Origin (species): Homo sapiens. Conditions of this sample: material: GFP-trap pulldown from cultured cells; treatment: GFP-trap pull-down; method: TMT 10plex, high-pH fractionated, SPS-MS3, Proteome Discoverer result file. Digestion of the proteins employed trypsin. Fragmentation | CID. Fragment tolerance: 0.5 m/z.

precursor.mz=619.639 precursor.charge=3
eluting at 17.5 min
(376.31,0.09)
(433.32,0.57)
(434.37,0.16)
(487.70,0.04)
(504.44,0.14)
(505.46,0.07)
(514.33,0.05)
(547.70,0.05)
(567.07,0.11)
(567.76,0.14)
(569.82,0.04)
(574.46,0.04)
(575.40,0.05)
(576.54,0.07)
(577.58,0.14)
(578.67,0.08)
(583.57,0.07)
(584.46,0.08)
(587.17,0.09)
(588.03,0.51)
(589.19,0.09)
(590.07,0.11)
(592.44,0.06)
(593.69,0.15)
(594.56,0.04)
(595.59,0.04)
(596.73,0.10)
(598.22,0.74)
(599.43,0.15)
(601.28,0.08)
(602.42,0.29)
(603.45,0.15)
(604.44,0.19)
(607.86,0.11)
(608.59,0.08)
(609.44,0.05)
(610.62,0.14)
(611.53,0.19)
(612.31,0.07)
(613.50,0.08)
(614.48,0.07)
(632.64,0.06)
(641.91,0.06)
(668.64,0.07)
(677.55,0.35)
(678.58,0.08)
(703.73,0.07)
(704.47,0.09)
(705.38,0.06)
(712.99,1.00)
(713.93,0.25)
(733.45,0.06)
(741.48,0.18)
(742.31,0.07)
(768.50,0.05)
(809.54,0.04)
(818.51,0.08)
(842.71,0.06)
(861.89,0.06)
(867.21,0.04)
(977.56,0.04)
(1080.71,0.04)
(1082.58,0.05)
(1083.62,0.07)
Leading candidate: EGTGSTATSSSSTAGAAGK(tmt)
How sure: 0.99
Mods: a TMT 6/10/11-plex tag on K19
Chemical formula: C70[13C]4H126N21[15N]O33
Calculated monoisotopic mass: 1855.8962 Da
Bond coverage: 5 of 18
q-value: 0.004
Source protein: Eukaryotic translation initiation factor 3 subunit H (EIF3H, O15372)
Protein positions: 6-24
Species: Homo sapiens
Observed mass: 1855.895 Da
Stretches of unproven order: E1-A14
Labelled peaks:
y1 376.31
y2 433.32
y2 isotope 434.37
y3 504.44
y4 575.40
b7 or b14-H2O^2+ 604.44
b14^2+ 613.50
b15^2+ 641.91
b16^2+ 677.55
b17^2+ 712.99
b18^2+ 741.48